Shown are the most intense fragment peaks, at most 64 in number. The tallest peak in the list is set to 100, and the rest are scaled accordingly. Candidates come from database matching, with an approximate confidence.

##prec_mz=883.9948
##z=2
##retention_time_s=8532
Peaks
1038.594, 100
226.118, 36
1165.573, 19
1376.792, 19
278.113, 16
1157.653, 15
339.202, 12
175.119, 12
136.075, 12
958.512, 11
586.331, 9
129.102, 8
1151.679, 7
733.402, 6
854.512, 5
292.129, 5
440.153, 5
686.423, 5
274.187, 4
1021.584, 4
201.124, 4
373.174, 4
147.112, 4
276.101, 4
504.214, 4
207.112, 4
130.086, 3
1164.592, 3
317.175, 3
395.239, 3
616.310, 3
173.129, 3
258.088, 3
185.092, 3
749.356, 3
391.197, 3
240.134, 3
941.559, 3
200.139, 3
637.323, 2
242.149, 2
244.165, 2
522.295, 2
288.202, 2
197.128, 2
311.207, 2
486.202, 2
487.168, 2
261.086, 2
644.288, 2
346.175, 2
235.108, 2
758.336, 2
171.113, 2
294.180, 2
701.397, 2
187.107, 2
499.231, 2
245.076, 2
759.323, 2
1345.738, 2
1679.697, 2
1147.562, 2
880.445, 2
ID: YNLPQIPSPAPSTLIR
Certainty: 0.99
Also possible: none found
Modifications: none
Precursor mass error: +1.3 ppm
Cleavages seen: 8 of 15
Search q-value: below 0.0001
Marked peaks: 175.119: y1, 288.202: y2, 686.423: y6, 854.512: y8, 1038.594: y10, 1151.679: y11, 1376.792: y13, 278.113: b2, 391.197: b3, 616.310: b5, 261.086: b2-NH3, 185.092: int(PS), 226.118: int(PQ), 242.149: int(QI), 339.202: int(LPQ), 136.075: Imm-Y

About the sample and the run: Organism of origin: Schistosoma mansoni. Sample details: material: male head; time: adult, 45 days after mouse infection; sex: male. Proteins were cut into peptides with trypsin.